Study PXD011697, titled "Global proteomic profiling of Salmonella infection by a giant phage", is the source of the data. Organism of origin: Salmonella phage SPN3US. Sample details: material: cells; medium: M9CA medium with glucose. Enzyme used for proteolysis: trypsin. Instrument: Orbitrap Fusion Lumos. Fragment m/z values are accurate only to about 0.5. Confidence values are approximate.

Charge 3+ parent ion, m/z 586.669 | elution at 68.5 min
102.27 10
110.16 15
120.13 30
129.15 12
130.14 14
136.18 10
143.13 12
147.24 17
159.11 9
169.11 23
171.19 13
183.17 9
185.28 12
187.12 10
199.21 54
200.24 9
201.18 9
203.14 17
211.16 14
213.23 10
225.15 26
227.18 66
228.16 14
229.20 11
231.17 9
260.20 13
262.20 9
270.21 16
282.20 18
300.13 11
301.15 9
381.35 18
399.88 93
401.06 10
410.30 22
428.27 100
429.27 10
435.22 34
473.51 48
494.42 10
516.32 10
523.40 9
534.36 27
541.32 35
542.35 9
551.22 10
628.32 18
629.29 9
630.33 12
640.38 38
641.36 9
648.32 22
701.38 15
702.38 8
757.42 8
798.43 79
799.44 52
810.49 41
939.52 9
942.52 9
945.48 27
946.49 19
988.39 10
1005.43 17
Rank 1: HSPLVNNGEGLVLPALK
Estimated probability: 0.99
Not ruled out: none
Modifications: none | Calculated mass: 1756.9836 Da | Bonds covered: 12 of 16 | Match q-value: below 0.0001
Peaks accounted for: 428.27 is y4 | 810.49 is y8 | 640.38 is y6 | 541.32 is y5 | 435.22 is b4 | 534.36 is b5 | 225.15 is b2 | 648.32 is b6 | 410.30 is b8²⁺ or y4-H2O | 1005.43 is b10 | 147.24 is y1 | 260.20 is y2 | 630.33 is b6-H2O | 516.32 is b5-H2O | 429.27 is y4 iso1 | 542.35 is y5 iso1 | 939.52 is y9 | 641.36 is y6 iso1